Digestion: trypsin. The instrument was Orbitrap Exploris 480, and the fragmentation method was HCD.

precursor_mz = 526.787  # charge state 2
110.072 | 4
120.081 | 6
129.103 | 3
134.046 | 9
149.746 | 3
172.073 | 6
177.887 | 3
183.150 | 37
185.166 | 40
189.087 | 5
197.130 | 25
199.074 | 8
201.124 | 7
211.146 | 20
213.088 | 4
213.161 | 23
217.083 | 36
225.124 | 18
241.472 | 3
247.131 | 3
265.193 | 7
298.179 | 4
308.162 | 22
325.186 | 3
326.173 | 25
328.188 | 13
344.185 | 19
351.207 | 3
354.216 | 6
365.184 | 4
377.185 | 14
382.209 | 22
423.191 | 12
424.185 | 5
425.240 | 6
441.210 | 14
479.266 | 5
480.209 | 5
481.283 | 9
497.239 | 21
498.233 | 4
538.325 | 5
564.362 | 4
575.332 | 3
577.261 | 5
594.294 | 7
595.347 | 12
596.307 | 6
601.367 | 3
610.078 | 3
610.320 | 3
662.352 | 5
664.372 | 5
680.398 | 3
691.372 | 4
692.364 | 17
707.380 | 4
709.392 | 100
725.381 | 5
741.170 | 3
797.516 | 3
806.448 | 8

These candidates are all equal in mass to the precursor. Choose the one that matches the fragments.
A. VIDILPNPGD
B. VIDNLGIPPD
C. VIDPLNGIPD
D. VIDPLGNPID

Option: D; peptide: VIDPLGNPID.

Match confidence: 99%
Fragment annotation: y1 (134.046); internal GN (172.073); internal PL-CO (183.150); a2 (185.166); internal PL (211.146); internal DP (213.088); b2 (213.161); y2 (247.131); internal NPI (325.186); y3-H2O (326.173); b3 (328.188); y3 (344.185); internal PLGN (382.209); b4 (425.240); internal PLGNP (479.266); y5-H2O (497.239); b5 (538.325); b6 (595.347); y6-H2O (610.320); b7-H2O (691.372); b7-NH3 (692.364); y7-H2O (707.380); b7 (709.392); y7 (725.381); b8 (806.448)